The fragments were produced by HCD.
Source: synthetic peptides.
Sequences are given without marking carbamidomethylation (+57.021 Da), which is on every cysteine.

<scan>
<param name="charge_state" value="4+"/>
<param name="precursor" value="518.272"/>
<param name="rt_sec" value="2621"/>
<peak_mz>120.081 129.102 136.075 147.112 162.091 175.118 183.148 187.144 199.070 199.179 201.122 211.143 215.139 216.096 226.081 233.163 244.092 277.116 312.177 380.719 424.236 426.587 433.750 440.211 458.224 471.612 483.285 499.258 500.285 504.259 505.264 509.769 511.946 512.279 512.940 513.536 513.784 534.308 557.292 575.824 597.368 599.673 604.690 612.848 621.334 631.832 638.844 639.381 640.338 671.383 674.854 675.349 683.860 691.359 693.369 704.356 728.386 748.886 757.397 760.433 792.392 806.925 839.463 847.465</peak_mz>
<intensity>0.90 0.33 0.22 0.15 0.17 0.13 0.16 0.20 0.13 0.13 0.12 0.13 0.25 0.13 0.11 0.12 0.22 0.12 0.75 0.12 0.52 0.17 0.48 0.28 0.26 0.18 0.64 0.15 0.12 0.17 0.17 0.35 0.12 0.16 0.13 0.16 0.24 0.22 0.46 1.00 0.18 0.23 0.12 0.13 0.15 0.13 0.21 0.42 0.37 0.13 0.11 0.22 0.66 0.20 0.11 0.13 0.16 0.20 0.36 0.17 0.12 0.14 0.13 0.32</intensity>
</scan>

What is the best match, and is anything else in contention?
NETLVFSENAVVALRDHR
ID confidence: 99%

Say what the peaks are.
575.824 (y10++) | 120.081 (F immonium) | 312.177 (y2) | 683.860 (y12++) | 483.285 (y8++) | 433.750 (y7++) | 557.292 (b5) | 640.338 (y11++) | 757.397 (y13++) | 440.211 (b4-H2O) | 458.224 (b4) | 215.139 (internal TL) | 675.349 (y12-NH3++) | 244.092 (b2) | 187.144 (internal TL-CO) | 748.886 (y13-NH3++) | 505.264 (y13+++) | 806.925 (y14++) | 175.118 (y1) | 216.096 (a2) | 631.832 (y11-NH3++) | 704.356 (b6) | 674.854 (y12-H2O++) | 226.081 (b2-H2O)

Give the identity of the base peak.
You are looking at y10++ at m/z 575.824, which corresponds to the last 10 residues (NAVVALRDHR), charge 2+.

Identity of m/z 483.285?
At m/z 483.285: y8++, corresponding to the last 8 residues (VVALRDHR), charge 2+.